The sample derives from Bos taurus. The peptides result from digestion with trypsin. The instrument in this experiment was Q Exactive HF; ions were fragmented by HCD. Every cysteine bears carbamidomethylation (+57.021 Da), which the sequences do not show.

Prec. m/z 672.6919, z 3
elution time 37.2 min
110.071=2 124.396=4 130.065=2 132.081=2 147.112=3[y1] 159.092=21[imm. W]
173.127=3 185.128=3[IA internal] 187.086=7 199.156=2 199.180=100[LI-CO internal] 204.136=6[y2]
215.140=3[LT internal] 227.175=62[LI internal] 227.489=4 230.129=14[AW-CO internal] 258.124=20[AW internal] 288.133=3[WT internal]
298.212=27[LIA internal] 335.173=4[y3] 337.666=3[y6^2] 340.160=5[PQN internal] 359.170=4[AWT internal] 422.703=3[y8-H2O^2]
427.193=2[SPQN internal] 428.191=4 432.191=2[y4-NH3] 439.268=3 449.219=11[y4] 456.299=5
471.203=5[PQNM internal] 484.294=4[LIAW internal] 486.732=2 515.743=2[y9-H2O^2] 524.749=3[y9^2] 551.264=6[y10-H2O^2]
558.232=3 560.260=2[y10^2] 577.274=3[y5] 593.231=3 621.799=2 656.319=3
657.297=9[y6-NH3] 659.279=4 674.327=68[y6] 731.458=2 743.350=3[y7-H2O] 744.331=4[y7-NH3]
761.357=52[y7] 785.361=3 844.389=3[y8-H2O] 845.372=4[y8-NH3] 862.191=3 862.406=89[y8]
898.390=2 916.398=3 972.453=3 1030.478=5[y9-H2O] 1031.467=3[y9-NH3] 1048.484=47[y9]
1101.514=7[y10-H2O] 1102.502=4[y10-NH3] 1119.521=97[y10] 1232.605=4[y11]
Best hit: QLTAEKLIAWTSPQNMGK
Confidence: confident, 99%
Modifications: none; Molecular formula: C89H146N24O27S; Theoretical neutral mass: 2015.0510 Da; Mass error: +1.4 ppm; Bonds covered: 11 of 17; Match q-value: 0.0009; Neutral mass: 2015.054 Da; Peptide ends: one end was not made by the enzyme